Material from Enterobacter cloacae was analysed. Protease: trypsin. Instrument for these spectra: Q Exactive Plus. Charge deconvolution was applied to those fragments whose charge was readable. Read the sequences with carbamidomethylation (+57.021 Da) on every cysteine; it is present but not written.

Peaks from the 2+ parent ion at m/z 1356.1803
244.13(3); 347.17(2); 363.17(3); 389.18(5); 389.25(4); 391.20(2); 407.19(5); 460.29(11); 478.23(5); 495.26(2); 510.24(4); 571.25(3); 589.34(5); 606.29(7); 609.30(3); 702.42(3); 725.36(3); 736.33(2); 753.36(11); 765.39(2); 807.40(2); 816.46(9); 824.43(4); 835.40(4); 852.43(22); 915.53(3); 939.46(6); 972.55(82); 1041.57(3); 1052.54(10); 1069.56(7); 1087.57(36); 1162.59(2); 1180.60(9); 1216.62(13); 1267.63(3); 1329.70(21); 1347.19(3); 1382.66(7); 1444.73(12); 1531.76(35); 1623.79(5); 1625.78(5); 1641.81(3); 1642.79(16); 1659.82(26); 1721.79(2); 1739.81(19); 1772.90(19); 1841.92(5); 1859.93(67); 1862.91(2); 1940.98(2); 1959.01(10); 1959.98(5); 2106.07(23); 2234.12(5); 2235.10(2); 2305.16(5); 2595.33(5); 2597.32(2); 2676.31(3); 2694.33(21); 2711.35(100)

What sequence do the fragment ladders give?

Converting the precursor at m/z 1356.1803 (2+) to neutral mass gives 2710.346 Da.

Starting from water plus a proton (19.018), the y series reads from the C-terminus:
y(n) 389.25: +370.23 = a gap, left open
y(n) 460.29: +71.04 = A
y(n) 702.42: +242.13 = possibly E + L/I, or K + N (order not shown)
y(n) 816.46: +114.04 = N
y(n) 915.53: +99.07 = V
y(n) 972.55: +57.02 = G
y(n) 1087.57: +115.02 = a gap consistent with D
y(n) 1216.62: +129.05 = E
y(n) 1329.70: +113.08 = L/I
y(n) 1444.73: +115.03 = D
y(n) 1531.76: +87.03 = S
y(n) 1659.82: +128.06 = Q
y(n) 1772.90: +113.08 = L/I
y(n) 1859.93: +87.03 = S
y(n) 1959.01: +99.08 = V
y(n) 2106.07: +147.06 = F
y(n) 2234.12: +128.05 = Q
y(n) 2305.16: +71.04 = A
Spacing between the final y ion and MH+: 406.19 = a gap, left open

Reading from the N-terminal end, the b series starts at a proton (1.007):
b2 244.13: +243.12 = possibly D + K, or R + S (order not shown)
b3 407.19: +163.06 = Y
b4 478.23: +71.04 = A
b5 606.29: +128.06 = Q
b6 753.36: +147.07 = F
b7 852.43: +99.07 = V
b8 939.46: +87.03 = S
b9 1052.54: +113.08 = L/I
b10 1180.60: +128.06 = Q
b11 1267.63: +87.03 = S
b12 1382.66: +115.03 = D
b(n) 1739.81: +357.15 = a gap, left open

So far the sequence reads {243.12}YAQFVSLQSDLE{115.02}GVN{242.13}A{370.23}, with masses in place of the unread parts. L = Leu or Ile.

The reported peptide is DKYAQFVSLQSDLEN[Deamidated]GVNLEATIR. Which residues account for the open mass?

DK accounts for the 243.12 gap (calc. 243.122).
N[Deamidated] accounts for the 115.02 gap (calc. 115.027).
LE accounts for the 242.13 gap (calc. 242.127).
TIR accounts for the 370.23 gap (calc. 370.233).
The whole peptide comes to 2710.345 Da, against 2710.346 measured.

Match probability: 99%
Fragment ions:
| m/z | ion |
|---|---|
| 389.25 | y3 |
| 460.29 | y4 |
| 702.42 | y6 |
| 816.46 | y7 |
| 915.53 | y8 |
| 972.55 | y9 |
| 1087.57 | y10 |
| 1216.62 | y11 |
| 1329.70 | y12 |
| 1444.73 | y13 |
| 1531.76 | y14 |
| 1659.82 | y15 |
| 1772.90 | y16 |
| 1859.93 | y17 |
| 1959.01 | y18 |
| 2106.07 | y19 |
| 2234.12 | y20 |
| 2305.16 | y21 |
| 244.13 | b2 |
| 407.19 | b3 |
| 478.23 | b4 |
| 606.29 | b5 |
| 753.36 | b6 |
| 852.43 | b7 |
| 939.46 | b8 |
| 1052.54 | b9 |
| 1180.60 | b10 |
| 1267.63 | b11 |
| 1382.66 | b12 |
| 1739.81 | b15 |
| 1069.56 | y10-H2O |
| 1641.81 | y15-H2O |
| 1642.79 | y15-NH3 |
| 1841.92 | y17-H2O |
| 1940.98 | y18-H2O |
| 389.18 | b3-H2O |
| 736.33 | b6-NH3 |
| 835.40 | b7-NH3 |
| 1162.59 | b10-H2O |
| 1721.79 | b15-H2O |
| 725.36 | a6 |
| 824.43 | a7 |
| 2711.35 | precursor |
| 347.17 | int AQF |
| 363.17 | int YAQ |
| 510.24 | int YAQF |